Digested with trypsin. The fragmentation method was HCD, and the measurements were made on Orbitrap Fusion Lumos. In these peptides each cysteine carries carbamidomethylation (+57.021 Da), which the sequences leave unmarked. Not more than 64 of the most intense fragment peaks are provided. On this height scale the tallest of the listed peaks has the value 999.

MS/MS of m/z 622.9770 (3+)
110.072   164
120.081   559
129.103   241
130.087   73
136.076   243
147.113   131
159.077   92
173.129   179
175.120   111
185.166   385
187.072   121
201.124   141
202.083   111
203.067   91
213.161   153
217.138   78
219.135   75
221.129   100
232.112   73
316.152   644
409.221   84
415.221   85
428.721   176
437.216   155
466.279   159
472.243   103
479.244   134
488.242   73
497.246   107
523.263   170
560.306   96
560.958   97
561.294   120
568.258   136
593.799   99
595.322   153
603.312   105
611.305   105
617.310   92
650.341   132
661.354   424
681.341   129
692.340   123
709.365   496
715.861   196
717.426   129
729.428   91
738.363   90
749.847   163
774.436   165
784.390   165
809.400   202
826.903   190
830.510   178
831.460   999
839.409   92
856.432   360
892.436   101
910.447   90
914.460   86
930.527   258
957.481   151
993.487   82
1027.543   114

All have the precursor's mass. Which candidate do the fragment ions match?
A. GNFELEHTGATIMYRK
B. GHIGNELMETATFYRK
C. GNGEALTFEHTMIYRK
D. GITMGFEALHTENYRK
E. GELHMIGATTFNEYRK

Best fit: E
b and y ion matches: 2 for A, 3 for B, 2 for C, 3 for D and 19 for E.

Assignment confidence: 0.99
Peak identities: immonium H at 110.072 | immonium F at 120.081 | y1-H2O at 129.103 | y1-NH3 at 130.087 | immonium Y at 136.076 | y1 at 147.113 | a2 at 159.077 | b2 at 187.072 | a4 at 409.221 | y6 2+ at 428.721 | b4 at 437.216 | y3 at 466.279 | y7 2+ at 479.244 | b10-H2O 2+ at 497.246 | y13 3+ at 523.263 | y14 3+ at 560.958 | y14 3+ M+1 at 561.294 | b5 at 568.258 | y10 2+ at 593.799 | y4 at 595.322 | y11 2+ at 650.341 | b6 at 681.341 | y5-NH3 at 692.340 | y5 at 709.365 | y12 2+ at 715.861 | b7 at 738.363 | y13 2+ at 784.390 | b8 at 809.400 | y6-NH3 at 839.409 | y6 at 856.432 | b9-H2O at 892.436 | b9 at 910.447 | y7 at 957.481 | b10-H2O at 993.487